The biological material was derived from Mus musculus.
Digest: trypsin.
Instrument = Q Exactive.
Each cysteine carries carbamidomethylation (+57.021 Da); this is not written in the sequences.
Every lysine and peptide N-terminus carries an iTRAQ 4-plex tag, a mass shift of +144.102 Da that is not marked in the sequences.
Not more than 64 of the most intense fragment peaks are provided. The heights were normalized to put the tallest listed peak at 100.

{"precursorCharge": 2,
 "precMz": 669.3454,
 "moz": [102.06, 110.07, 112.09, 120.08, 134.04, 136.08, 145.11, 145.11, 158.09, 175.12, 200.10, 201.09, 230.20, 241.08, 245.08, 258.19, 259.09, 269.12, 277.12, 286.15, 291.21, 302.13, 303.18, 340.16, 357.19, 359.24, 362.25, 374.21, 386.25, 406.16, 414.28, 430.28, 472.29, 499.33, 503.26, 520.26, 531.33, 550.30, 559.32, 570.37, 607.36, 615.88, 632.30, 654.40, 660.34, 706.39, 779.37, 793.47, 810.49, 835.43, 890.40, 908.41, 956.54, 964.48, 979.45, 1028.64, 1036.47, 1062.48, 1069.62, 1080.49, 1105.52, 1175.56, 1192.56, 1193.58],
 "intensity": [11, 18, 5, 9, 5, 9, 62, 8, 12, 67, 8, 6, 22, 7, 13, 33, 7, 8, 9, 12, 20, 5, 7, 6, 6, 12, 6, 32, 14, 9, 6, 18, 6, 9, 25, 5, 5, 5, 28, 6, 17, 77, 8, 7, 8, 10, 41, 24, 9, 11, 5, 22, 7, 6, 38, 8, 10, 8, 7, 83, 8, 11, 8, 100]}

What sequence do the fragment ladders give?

The precursor sits at m/z 669.3454 with charge 2+, so the neutral mass is 1336.676 Da.

We read the y series from the C-terminus, starting from water plus a proton (19.018):
y1 175.12: +156.10 = R
y2 303.18: +128.06 = Q
y3 374.21: +71.03 = A
y4 503.26: +129.05 = E
y5 632.30: +129.04 = E
y6 779.37: +147.07 = F
y7 908.41: +129.04 = E
y8 979.45: +71.04 = A
y9 1080.49: +101.04 = T
From the last y ion to the intact peptide (MH+): 257.19 = L/I with the terminal +144.10

b series, reading in from the N-terminus, initial value a proton (1.007):
b1 258.19: +257.18 = L/I with the terminal +144.10
b2 359.24: +101.05 = T
b3 430.28: +71.04 = A
b4 559.32: +129.04 = E
b5 706.39: +147.07 = F
b6 835.43: +129.04 = E
b7 964.48: +129.05 = E
End of the b ladder to MH+ - H2O: 355.19 = an unassigned stretch

The spectrum matches LTAEFEEAQR, whose calculated mass is 1336.674 Da. Caveat: nothing in these steps tells L from I.

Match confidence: near certain
Fragment ions: 102.06 [immonium E], 112.09 [immonium R-NH3], 120.08 [immonium F], 145.11 [cleaved tag], 158.09 [y1-NH3], 175.12 [y1], 200.10 [internal AQ], 201.09 [internal AE], 230.20 [a1], 241.08 [internal EE-H2O], 258.19 [b1], 259.09 [internal EE], 277.12 [internal EF], 286.15 [y2-NH3], 302.13 [internal TAE], 303.18 [y2], 357.19 [y3-NH3], 359.24 [b2], 374.21 [y3], 406.16 [internal EFE], 430.28 [b3], 503.26 [y4], 531.33 [a4], 559.32 [b4], 632.30 [y5], 660.34 [prec-H2O(2+)], 706.39 [b5], 779.37 [y6], 835.43 [b6], 890.40 [y7-H2O], 908.41 [y7], 964.48 [b7], 979.45 [y8], 1062.48 [y9-H2O], 1080.49 [y9]